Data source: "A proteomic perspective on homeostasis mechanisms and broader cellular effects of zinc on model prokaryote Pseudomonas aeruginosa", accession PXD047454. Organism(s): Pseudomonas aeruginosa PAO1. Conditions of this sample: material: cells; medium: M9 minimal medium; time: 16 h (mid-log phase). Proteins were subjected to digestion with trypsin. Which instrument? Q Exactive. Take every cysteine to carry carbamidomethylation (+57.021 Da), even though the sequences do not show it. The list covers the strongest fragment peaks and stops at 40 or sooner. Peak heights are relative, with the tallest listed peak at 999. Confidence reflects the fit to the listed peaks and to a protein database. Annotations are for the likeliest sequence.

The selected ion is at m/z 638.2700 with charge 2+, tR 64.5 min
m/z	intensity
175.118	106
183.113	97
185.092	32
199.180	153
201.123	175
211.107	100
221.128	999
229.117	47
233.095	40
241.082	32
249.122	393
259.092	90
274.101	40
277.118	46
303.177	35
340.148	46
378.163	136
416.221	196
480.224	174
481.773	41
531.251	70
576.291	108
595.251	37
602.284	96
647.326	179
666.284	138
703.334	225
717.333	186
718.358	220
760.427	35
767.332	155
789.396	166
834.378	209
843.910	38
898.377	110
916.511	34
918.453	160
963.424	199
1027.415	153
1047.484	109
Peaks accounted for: {"y1": 175.118, "a2": 221.128, "MT internal": 233.095, "b2": 249.122, "DGT internal": 274.101, "FE internal": 277.118, "b3": 378.163, "y4-CH4SO": 416.221, "y4": 480.224, "y5-CH4SO": 531.251, "y5": 595.251, "y6-CH4SO": 602.284, "y6": 666.284, "y7-CH4SO": 703.334, "y7": 767.332, "y8-CH4SO": 834.378, "y8": 898.377, "y9": 1027.415}
Candidate sequences:
  TFEMTADGTM[Oxidation]R (99%)
Mods: oxidation on M10
Calculated mass: 1274.5271 Da
Error: -1.3 ppm
Share of listed intensity explained: 59%
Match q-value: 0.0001
Protein match: Isocitrate dehydrogenase [NADP] (idh, Q9I0L4)
Protein positions: 426-436
Neutral mass: 1274.525 Da
Order taken from the database: T1-F2, G8-M10